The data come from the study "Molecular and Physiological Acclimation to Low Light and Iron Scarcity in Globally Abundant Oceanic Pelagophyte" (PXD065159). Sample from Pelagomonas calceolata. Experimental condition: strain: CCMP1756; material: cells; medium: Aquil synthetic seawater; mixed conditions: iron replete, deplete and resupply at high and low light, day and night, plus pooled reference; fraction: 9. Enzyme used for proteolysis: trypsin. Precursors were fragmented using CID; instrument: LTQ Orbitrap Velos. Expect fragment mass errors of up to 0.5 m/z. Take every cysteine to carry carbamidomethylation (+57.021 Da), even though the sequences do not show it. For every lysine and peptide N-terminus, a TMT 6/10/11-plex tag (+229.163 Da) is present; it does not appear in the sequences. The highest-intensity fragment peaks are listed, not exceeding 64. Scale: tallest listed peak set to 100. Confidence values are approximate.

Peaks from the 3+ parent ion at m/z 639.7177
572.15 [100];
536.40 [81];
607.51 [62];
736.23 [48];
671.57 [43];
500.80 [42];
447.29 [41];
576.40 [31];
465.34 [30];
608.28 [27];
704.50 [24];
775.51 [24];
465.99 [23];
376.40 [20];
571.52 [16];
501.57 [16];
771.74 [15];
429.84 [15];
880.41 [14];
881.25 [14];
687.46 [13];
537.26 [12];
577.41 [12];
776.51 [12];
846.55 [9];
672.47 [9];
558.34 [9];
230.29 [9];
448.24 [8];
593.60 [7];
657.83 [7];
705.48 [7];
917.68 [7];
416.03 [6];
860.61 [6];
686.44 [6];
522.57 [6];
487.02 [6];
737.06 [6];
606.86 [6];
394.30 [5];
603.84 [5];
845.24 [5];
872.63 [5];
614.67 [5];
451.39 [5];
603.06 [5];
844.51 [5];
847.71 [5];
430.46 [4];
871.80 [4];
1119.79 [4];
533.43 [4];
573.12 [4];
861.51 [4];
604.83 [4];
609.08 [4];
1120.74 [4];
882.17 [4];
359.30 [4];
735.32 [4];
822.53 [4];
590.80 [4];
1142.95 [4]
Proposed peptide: EKAAAAAAAQEAK [very strong]
Modified residues: only the fixed ones; Formula: C75[13C]12H148N19[15N]3O25; Intensity explained: 70%; Source protein: Uncharacterized protein (PECAL_6P15300, A0A8J2T2U0); Location: 180-192; Species: Pelagomonas calceolata; Measured neutral mass: 1916.131 Da; Order taken from the database: E1-A3
Fragment matches: 376.40 -> y1 | 394.30 -> b3 2+ | 429.84 -> b4 2+ | 447.29 -> y2 | 448.24 -> y2 M+1 | 465.34 -> b5 2+ | 500.80 -> b6 2+ | 536.40 -> b7 2+ | 558.34 -> y3-H2O | 572.15 -> b8 2+ | 576.40 -> y3 | 577.41 -> y3 M+1 | 607.51 -> b9 2+ | 671.57 -> b10 2+ | 686.44 -> y4-H2O | 687.46 -> y4-NH3 | 704.50 -> y4 | 705.48 -> y4 M+1 | 736.23 -> b11 2+ | 771.74 -> b12 2+ or y12-NH3 2+ | 775.51 -> y5 | 776.51 -> y5 M+1 | 846.55 -> y6 | 847.71 -> y6 M+1 | 917.68 -> y7